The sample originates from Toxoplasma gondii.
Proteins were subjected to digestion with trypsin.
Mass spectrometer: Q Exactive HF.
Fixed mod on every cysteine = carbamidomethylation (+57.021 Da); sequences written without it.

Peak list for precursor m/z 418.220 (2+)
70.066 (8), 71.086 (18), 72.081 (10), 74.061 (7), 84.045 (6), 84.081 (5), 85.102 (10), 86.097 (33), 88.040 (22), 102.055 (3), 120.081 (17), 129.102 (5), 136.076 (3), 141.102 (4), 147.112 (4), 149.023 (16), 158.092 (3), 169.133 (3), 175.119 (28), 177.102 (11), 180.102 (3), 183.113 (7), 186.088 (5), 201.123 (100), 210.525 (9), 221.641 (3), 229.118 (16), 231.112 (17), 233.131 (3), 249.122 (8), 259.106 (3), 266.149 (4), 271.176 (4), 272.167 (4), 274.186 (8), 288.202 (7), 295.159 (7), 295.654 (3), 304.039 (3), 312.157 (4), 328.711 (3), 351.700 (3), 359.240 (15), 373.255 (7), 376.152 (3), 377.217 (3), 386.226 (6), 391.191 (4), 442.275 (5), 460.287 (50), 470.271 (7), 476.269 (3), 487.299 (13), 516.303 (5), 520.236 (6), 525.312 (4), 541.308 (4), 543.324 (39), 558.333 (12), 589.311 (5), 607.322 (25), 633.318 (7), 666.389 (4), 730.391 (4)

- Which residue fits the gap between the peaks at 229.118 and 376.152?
  gap=147.034; residue=methionine (M) with oxidation; residue mass=147.035

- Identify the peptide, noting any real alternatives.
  {"DLM(+15.99)TAIR": "99%"}

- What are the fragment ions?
  74.061: Imm-T, 86.097: Imm-L/I, 88.040: a1, 158.092: y1-NH3, 175.119: y1, 201.123: a2, 221.641: y4-H2O^2, 229.118: b2, 271.176: y2-NH3, 288.202: y2, 295.159: y5-H2O^2, 295.654: y5-NH3^2, 312.157: b3-CH4SO, 351.700: y6-H2O^2, 359.240: y3, 376.152: b3, 442.275: y4-H2O, 460.287: y4, 543.324: y5-CH4SO, 589.311: y5-H2O, 607.322: y5

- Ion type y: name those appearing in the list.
  y1, y2, y3, y4 and y5.

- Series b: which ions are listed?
  b2 and b3.

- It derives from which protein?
  40S ribosomal protein S12 (RPS12, A0A125YN63), residues 23 to 29.